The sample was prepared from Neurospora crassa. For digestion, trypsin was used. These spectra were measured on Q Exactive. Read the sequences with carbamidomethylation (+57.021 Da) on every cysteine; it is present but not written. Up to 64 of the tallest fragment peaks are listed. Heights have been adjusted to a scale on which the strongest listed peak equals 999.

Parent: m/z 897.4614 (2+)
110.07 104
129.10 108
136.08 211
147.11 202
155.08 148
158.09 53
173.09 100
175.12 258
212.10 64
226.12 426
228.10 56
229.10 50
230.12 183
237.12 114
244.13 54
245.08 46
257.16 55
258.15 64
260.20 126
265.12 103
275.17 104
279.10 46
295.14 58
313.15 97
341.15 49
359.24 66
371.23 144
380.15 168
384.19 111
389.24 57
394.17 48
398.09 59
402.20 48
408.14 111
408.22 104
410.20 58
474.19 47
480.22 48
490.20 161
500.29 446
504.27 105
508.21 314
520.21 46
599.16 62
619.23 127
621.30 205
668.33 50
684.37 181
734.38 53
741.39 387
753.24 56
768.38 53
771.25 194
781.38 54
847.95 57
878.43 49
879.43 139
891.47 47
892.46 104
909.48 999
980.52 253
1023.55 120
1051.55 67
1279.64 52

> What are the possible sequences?
* ATAASLNNAAPAGPSPQQK | 99%

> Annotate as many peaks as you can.
129.10 = y1-H2O, 147.11 = y1, 155.08 = b2-H2O, 173.09 = b2, 212.10 = int. AAS-H2O, 226.12 = b3-H2O, 229.10 = int. NN, 230.12 = int. AAS, 244.13 = b3, 257.16 = y2-H2O, 258.15 = y2-NH3, 275.17 = y2, 295.14 = int. SPQ-H2O, 313.15 = int. SPQ, 384.19 = b5-H2O, 402.20 = b5, 410.20 = int. PSPQ, 500.29 = y4, 684.37 = y6, 741.39 = y7, 891.47 = y9-H2O, 892.46 = y9-NH3, 909.48 = y9, 980.52 = y10, 1051.55 = y11, 1279.64 = y13

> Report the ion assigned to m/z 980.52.
m/z 980.52, ion y10, the last 10 residues (APAGPSPQQK), charge 1+.